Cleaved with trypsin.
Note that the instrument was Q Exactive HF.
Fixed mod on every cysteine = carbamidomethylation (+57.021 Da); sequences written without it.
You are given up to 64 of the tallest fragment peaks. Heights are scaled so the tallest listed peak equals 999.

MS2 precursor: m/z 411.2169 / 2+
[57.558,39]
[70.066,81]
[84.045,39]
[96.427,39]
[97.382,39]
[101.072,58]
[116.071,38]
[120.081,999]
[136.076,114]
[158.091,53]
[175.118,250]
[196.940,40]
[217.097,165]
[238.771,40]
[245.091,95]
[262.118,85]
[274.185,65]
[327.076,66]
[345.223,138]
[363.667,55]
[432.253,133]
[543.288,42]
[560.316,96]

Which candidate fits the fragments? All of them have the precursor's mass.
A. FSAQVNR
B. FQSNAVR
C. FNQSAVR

Answer: C
b and y ions matched to peaks: 1 for A, 3 for B and 6 for C.

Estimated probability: 99%
Matched peaks: 84.045 imm Q-NH3; 101.072 imm Q; 120.081 imm F; 158.091 y1-NH3+; 175.118 y1+; 245.091 b2-NH3+; 262.118 b2+; 274.185 y2+; 345.223 y3+; 432.253 y4+; 543.288 y5-NH3+; 560.316 y5+